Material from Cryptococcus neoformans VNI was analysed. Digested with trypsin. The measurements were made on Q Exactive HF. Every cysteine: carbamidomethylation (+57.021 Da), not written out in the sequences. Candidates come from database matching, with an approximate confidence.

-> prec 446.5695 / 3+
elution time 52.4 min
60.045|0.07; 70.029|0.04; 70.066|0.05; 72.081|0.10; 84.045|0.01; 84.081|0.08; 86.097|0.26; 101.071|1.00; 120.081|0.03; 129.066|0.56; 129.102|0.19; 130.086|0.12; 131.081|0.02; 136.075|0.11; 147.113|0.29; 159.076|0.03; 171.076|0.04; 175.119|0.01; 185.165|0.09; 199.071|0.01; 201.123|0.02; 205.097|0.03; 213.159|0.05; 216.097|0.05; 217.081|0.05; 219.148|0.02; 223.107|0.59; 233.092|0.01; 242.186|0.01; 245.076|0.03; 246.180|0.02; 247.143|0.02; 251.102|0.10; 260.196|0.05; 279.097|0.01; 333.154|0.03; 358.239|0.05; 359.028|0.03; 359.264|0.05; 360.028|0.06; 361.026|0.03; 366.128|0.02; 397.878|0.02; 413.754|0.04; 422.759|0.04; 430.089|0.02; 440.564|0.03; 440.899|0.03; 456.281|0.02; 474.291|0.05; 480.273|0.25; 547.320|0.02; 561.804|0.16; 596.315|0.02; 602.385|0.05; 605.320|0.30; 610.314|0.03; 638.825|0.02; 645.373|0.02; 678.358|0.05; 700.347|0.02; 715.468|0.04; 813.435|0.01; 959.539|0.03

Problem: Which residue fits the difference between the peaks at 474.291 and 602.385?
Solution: The distance between the peaks is 128.094, which fits the residue mass of lysine (K), 128.095.

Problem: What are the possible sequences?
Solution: GASYDEIKDVIK 0.99

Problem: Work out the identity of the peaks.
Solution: 147.113 = y1 | 260.196 = y2 | 359.264 = y3 | 474.291 = y4 | 602.385 = y5 | 715.468 = y6 | 358.239 = y6^2+ | 422.759 = y7^2+ | 959.539 = y8 | 480.273 = y8^2+ | 561.804 = y9^2+ | 605.320 = y10^2+ | 129.066 = b2 | 216.097 = b3 | 129.102 = y1-18 | 130.086 = y1-17 | 242.186 = y2-18 | 456.281 = y4-18 | 413.754 = y7-18^2+ | 596.315 = y10-18^2+ | 101.071 = a2 | 440.564 = parent-18^3+ | 131.081 = AS-28 internal | 159.076 = AS internal | 185.165 = VI-28 internal | 213.159 = VI internal | 217.081 = DE-28 internal | 223.107 = SY-28 internal | 233.092 = SY-18 internal | 245.076 = DE internal | 251.102 = SY internal | 279.097 = YD internal | 366.128 = SYD internal | 60.045 = Imm-S | 72.081 = Imm-V | 84.045 = Imm-E-18 | 84.081 = Imm-K-17 | 86.097 = Imm-L/I | 136.075 = Imm-Y | 440.899 = parent-18^3+ iso1

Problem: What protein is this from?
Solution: Glyceraldehyde-3-phosphate dehydrogenase (CNAG_06699, J9VRH1), residues 251 to 262.

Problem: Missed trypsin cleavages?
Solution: Uncut after K8; total 1.